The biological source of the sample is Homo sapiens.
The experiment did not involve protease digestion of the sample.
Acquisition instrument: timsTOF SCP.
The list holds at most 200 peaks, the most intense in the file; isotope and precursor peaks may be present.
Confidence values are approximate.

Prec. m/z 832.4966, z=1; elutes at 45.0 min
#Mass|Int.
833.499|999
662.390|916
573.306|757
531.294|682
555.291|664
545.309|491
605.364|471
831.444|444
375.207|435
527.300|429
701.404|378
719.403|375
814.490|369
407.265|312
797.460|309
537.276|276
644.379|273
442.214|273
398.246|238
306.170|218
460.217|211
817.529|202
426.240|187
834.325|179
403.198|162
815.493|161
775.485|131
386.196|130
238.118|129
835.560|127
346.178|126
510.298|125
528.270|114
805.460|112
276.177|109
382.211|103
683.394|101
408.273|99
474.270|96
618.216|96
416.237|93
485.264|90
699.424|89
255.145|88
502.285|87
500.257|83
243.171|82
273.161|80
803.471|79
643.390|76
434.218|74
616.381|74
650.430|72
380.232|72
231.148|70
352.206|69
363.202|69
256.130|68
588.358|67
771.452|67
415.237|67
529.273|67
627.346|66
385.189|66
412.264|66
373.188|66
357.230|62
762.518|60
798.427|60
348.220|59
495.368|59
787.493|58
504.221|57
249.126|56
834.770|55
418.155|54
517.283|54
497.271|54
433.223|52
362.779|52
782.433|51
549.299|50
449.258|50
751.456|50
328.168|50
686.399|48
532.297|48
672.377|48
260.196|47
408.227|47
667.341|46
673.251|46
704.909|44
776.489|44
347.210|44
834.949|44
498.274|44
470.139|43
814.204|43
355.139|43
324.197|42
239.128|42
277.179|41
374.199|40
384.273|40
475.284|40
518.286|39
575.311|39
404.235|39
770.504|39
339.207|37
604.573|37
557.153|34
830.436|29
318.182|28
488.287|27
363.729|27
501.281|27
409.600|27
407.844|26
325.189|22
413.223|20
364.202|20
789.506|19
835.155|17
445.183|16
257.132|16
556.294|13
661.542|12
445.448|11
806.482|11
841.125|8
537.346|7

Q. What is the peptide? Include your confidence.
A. GLGPTFKL, confident

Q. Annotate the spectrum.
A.
238.118	int. GPT-H2O
256.130	int. GPT
257.132	int. GPT M+1
260.196	y2+
325.189	b4+
328.168	int. PTF-H2O
346.178	int. PTF
398.246	a5+
403.198	int. GPTF
407.265	y3+
408.227	b5-H2O+
408.273	y3+ M+1
426.240	b5+
474.270	int. PTFK
545.309	a6+
555.291	b6-H2O+
556.294	b6-H2O+ M+1
573.306	b6+
588.358	y5-NH3+
605.364	y5+
644.379	y6-H2O+
662.390	y6+
683.394	b7-H2O+
701.404	b7+
775.485	y7+
776.489	y7+ M+1
814.490	prec-H2O+
815.493	prec-H2O+ M+1